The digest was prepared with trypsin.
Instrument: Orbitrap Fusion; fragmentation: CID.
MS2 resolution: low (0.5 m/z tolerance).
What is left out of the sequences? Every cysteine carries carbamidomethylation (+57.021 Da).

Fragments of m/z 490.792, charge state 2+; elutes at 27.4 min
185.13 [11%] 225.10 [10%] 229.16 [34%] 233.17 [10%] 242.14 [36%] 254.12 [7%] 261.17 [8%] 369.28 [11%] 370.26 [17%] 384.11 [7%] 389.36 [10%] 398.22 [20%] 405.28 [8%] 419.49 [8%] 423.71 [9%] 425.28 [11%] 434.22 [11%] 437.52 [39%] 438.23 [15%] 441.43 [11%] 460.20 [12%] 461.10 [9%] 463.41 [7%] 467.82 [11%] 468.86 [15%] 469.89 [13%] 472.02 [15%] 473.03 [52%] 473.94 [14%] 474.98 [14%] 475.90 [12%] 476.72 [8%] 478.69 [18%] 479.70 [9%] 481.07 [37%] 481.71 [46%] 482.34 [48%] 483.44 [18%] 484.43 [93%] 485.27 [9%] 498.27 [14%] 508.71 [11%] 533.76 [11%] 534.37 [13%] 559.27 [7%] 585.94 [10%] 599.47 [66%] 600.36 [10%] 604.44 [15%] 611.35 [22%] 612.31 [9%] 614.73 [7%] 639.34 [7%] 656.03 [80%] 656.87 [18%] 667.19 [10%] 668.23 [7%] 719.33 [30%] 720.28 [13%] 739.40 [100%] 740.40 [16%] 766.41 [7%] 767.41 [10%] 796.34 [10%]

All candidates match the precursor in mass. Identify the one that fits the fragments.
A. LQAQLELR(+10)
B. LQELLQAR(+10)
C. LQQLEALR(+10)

C (LQQLEALR(+10)). Number of matched b and y ions: 8 for A, 8 for B and 10 for C.

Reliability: confident
Peak assignments: 739.40 y6 | 481.71 prec-H2O^2 | 242.14 b2 | 611.35 y5 | 370.26 b3 or y6^2 | 740.40 y6 13C | 498.27 y4 | 185.13 y1 | 369.28 y3 | 434.22 y7^2 | 225.10 b2-NH3